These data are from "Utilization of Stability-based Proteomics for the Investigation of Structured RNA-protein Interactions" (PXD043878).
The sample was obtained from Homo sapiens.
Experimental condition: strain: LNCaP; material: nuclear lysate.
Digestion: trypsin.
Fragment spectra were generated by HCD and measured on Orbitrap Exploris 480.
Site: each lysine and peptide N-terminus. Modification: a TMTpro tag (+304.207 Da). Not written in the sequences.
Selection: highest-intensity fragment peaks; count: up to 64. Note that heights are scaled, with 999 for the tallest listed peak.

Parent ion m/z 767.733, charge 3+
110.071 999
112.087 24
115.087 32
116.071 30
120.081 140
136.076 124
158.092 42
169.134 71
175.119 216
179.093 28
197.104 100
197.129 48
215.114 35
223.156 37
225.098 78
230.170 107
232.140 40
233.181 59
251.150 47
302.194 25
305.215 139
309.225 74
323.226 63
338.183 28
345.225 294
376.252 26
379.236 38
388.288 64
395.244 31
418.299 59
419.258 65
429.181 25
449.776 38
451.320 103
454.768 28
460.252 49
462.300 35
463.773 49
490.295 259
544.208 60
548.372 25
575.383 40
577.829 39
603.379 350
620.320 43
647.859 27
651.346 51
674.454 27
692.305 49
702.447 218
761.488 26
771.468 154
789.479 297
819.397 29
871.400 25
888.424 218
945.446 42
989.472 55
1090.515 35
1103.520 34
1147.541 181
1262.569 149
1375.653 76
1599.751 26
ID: NALVSHLDGTTPVCEDIGR
Match confidence: firm, 99%
Also possible: n/a
Calculated monoisotopic mass: 2300.1755 Da | Cleavages seen: 16 of 18 | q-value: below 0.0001 | Measured neutral mass: 2300.177 Da
Identified fragments: {"imm H": 110.071, "imm R-17": 112.087, "y1-17": 158.092, "int. PV-28": 169.134, "y1": 175.119, "int. SH-28": 197.104, "int. PV": 197.129, "y2-17": 215.114, "int. HL-28": 223.156, "int. SH": 225.098, "y2": 232.140, "int. HL": 251.150, "whole tag": 305.215, "int. SHL": 338.183, "y3": 345.225, "b1": 419.258, "int. PVCE": 429.181, "b6-18^2": 454.768, "y4": 460.252, "a2": 462.300, "b6^2": 463.773, "b2": 490.295, "int. PVCED": 544.208, "a3": 575.383, "b8^2": 577.829, "b3": 603.379, "b10-18^2": 647.859, "a4": 674.454, "y6": 692.305, "b4": 702.447, "a5": 761.488, "b5-18": 771.468, "b5": 789.479, "y8-17": 871.400, "y8": 888.424, "y9": 989.472, "y10": 1090.515, "y11": 1147.541, "y12": 1262.569, "y13": 1375.653, "y15": 1599.751}